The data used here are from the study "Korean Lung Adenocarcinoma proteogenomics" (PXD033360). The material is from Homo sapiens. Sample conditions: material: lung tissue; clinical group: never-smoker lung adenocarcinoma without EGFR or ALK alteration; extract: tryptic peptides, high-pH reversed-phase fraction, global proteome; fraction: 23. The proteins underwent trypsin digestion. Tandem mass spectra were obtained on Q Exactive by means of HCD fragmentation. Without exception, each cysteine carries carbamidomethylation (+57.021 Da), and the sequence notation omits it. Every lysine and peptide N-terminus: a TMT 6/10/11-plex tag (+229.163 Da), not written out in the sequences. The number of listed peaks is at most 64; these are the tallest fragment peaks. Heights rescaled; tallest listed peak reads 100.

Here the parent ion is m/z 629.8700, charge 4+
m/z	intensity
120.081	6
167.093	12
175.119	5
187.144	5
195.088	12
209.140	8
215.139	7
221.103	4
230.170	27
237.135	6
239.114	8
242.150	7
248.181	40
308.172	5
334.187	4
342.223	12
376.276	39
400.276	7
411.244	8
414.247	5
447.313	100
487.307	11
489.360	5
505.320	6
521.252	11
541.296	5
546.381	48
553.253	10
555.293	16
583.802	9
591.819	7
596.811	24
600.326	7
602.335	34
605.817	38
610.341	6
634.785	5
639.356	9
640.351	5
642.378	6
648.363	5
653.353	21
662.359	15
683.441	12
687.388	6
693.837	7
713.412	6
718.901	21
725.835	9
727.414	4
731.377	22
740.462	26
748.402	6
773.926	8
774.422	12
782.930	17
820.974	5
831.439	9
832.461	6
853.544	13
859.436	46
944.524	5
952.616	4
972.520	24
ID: GLSDEQIHTILQVLGHVAK
Probability: 99%
Chemical formula: C107[13C]8H192N28[15N]2O32; Calculated monoisotopic mass: 2515.4528 Da; Precursor error: -0.8 ppm; Bonds covered: 17 of 18; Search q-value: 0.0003; Residues the ladder does not order: G1-L2
Labelled peaks: 376.276 y1, 447.313 y2, 546.381 y3, 683.441 y4, 342.223 y4(2+), 740.462 y5, 853.544 y6, 952.616 y7, 400.276 b2, 487.307 b3, 602.335 b4, 731.377 b5, 859.436 b6, 972.520 b7, 555.293 b8(2+), 605.817 b9(2+), 662.359 b10(2+), 718.901 b11(2+), 782.930 b12(2+), 832.461 b13(2+), 596.811 b9-H2O(2+), 653.353 b10-H2O(2+), 773.926 b12-H2O(2+), 774.422 b12-NH3(2+), 831.439 a6, 944.524 a7, 167.093 internal GH-CO, 187.144 internal TI-CO, 195.088 internal GH, 209.140 internal HV-CO, 215.139 internal TI, 221.103 internal HT-H2O, 237.135 internal HV, 239.114 internal HT, 242.150 internal QI, 308.172 internal LGH, 230.170 cleaved tag